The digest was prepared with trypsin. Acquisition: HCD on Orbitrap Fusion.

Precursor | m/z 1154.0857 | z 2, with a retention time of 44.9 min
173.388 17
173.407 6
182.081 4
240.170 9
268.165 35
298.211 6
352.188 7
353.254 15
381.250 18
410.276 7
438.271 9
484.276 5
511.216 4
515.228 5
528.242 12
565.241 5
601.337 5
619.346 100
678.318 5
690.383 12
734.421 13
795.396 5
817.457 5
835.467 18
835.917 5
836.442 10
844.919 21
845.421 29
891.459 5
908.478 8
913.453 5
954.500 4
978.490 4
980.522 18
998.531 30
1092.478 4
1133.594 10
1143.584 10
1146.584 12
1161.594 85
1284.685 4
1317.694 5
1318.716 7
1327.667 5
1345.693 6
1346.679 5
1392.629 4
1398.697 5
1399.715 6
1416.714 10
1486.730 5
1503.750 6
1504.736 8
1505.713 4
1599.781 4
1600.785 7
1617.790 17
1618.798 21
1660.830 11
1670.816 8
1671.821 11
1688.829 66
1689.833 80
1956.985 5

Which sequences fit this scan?
  ALLADIHTYYPSASNAPGLLGY, 0.99

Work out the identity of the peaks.
182.081 -> y(1); 352.188 -> y(3); 619.346 -> y(6); 690.383 -> y(7); 891.459 -> y(9); 1146.584 -> y(12); 298.211 -> b(3); 484.276 -> b(5); 734.421 -> b(7); 835.467 -> b(8); 998.531 -> b(9); 1161.594 -> b(10); 1416.714 -> b(13); 1503.750 -> b(14); 1617.790 -> b(15); 1688.829 -> b(16); 844.919 -> b(16)^2; 978.490 -> b(19)^2; 817.457 -> b(8)-H2O; 980.522 -> b(9)-H2O; 1143.584 -> b(10)-H2O; 1327.667 -> b(12)-H2O; 1398.697 -> b(13)-H2O; 1599.781 -> b(15)-H2O; 1670.816 -> b(16)-H2O; 835.917 -> b(16)-H2O^2; 1133.594 -> a(10); 1660.830 -> a(16); 268.165 -> internal-PGL; 381.250 -> internal-PGLL; 438.271 -> internal-PGLLG; 511.216 -> internal-YYPS; 528.242 -> internal-PSASNA; 565.241 -> internal-HTYY; 845.421 -> b(16)^2+i; 1600.785 -> b(15)-H2O+i; 1618.798 -> b(15)+i; 1671.821 -> b(16)-H2O+i; 1689.833 -> b(16)+i

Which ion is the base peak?
Identity of m/z 619.346: y(6) - the last 6 residues (PGLLGY), charge 1+.

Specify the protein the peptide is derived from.
Leucine-specific-binding protein (livK, A0A0D8FQH3), residues 316 to 337.